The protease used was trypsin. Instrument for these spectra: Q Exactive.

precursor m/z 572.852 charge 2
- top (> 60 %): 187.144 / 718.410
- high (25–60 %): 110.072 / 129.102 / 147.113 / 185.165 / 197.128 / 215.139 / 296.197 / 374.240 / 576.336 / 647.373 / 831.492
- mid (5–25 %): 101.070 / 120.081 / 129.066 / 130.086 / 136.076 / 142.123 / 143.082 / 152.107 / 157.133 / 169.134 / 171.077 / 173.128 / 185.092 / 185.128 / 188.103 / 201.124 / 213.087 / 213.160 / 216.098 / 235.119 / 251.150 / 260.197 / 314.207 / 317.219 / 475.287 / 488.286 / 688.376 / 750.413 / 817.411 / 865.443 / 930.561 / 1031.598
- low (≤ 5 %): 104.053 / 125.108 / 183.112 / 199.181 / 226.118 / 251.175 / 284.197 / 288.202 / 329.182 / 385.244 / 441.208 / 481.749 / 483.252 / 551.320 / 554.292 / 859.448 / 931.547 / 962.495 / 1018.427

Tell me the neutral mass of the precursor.
1143.689 Da, from (m/z − 1.00728) × 2.

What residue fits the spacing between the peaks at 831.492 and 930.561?
The two peaks differ by 99.069; this matches valine (V), residue mass 99.068.

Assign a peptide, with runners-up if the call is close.
LTVIAATTGGLK [99%]

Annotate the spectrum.
147.113 [y1] | 260.197 [y2] | 317.219 [y3] | 374.240 [y4] | 475.287 [y5] | 576.336 [y6] | 647.373 [y7] | 718.410 [y8] | 831.492 [y9] | 930.561 [y10] | 215.139 [b2] | 314.207 [b3] | 129.102 [y1-H2O] | 130.086 [y1-NH3] | 197.128 [b2-H2O] | 296.197 [b3-H2O] | 187.144 [a2] | 143.082 [AA internal] | 173.128 [TV-CO internal] | 183.112 [TV-H2O internal] | 185.165 [VI-CO internal] | 201.124 [TV internal] | 213.160 [VI internal] | 216.098 [TGG internal] | 284.197 [VIA internal] | 329.182 [TGGL internal] | 385.244 [TVIA internal]
Probably co-isolated: AIPDYVNNLK (2+, m/z 573.81): 185.128 [b2] | 488.286 [y4] | 750.413 [y6] | 865.443 [y7] | 962.495 [y8]